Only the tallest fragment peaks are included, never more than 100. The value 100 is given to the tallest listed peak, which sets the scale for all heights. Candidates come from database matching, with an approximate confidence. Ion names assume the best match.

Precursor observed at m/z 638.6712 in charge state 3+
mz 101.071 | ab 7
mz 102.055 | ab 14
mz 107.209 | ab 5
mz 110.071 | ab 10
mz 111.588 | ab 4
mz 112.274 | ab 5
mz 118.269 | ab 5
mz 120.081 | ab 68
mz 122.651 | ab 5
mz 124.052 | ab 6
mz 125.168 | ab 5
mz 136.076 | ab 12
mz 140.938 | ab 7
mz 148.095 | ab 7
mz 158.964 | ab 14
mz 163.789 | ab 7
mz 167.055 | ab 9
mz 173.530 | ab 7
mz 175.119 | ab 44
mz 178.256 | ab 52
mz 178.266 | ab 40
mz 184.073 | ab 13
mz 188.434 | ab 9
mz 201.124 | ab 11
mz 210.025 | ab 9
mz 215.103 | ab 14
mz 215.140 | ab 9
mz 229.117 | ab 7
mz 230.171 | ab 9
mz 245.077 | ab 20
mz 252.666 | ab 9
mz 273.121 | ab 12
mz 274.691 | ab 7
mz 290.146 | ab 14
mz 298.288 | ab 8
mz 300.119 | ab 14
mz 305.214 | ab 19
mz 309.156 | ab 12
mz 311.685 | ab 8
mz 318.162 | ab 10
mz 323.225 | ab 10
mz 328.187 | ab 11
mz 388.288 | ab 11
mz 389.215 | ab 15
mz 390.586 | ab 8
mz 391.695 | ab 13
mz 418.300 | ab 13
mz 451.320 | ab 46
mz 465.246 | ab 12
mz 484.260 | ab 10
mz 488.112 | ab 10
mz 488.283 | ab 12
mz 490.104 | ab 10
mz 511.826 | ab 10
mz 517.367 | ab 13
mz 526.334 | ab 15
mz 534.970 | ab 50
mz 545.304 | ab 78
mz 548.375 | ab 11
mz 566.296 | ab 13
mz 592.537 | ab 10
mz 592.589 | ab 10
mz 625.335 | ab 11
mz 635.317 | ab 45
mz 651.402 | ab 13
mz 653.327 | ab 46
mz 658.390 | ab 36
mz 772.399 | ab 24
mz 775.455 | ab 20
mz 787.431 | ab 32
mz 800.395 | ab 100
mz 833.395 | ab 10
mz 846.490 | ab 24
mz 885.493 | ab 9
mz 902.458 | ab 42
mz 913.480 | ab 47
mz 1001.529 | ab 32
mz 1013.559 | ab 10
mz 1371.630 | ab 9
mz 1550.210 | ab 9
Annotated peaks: [(800.395, "b4"), (545.304, "y5"), (120.081, "immonium F"), (913.480, "b5"), (653.327, "b3"), (635.317, "b3-H2O"), (175.119, "y1"), (902.458, "y8"), (658.390, "y6"), (1001.529, "y9"), (787.431, "y7"), (772.399, "a4"), (245.077, "internal DE"), (305.214, "whole tag"), (389.215, "y3"), (102.055, "immonium E"), (215.103, "internal VD"), (290.146, "y2"), (566.296, "b2"), (273.121, "y2-NH3"), (488.283, "y4"), (465.246, "b1"), (328.187, "internal LVD"), (625.335, "a3")]
Peptide call: [+304.2071]-C[+57.0215]TSFLVDELGVVDR [very high]
PTMs: a TMTpro tag on the N-terminus and carbamidomethylation on C1
Molecular formula: C77[13C]7H137N19[15N]2O27S
Precursor error: +1.5 ppm
Explained intensity: 52%
Bonds covered: 13 of 13
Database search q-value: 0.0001
From protein: Mitofusin-2 (Mfn2, Q80U63)
Protein positions: 281-294
Organism: Mus musculus

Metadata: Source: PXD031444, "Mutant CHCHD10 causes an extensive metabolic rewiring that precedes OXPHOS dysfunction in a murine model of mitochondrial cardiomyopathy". The sample comes from Mus musculus. Conditions of this sample: material: heart. Protein digestion was performed with trypsin. Mass spectrometer: Orbitrap Fusion Lumos. Fragmentation method: HCD.